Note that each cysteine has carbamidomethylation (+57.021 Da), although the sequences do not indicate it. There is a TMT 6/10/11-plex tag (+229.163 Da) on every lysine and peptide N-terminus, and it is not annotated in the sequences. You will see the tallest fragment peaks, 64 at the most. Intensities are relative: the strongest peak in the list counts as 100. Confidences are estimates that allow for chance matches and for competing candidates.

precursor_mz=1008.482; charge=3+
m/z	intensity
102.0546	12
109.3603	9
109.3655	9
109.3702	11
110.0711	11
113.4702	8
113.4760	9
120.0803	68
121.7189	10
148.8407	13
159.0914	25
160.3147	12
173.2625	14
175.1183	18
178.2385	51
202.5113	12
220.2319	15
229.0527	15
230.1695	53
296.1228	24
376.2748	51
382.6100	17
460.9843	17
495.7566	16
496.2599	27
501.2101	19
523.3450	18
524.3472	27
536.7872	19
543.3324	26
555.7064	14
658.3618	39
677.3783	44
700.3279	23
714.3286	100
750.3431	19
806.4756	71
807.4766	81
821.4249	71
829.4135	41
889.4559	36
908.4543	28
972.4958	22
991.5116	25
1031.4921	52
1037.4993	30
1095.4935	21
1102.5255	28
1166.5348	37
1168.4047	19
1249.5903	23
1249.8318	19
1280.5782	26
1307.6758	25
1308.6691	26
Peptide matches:
1. DVVDYSEENFAIVFAAM[Oxidation]GVNMETAR [about even, 55%]
2. DVVDYSEENFAIVFAAMGVNM[Oxidation]ETAR [less likely, 35%]
Precursor neutral mass: 3022.424 Da
Fragment annotation under the best match: 821.4249 b5, 120.0803 imm(F), 230.1695 cleaved tag, 1031.4921 y10-CH4SO, 658.3618 b4, 1166.5348 b8, 1037.4993 b7, 908.4543 b6, 1102.5255 y11-CH4SO, 543.3324 b3, 1280.5782 b9, 1249.5903 y12-CH4SO, 1095.4935 y10, 175.1183 y1, 102.0546 imm(E)

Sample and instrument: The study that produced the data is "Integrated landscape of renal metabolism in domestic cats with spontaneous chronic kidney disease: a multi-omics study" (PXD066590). organism=Felis catus. Proteins were digested with trypsin. Spectrometer: Orbitrap Fusion Lumos.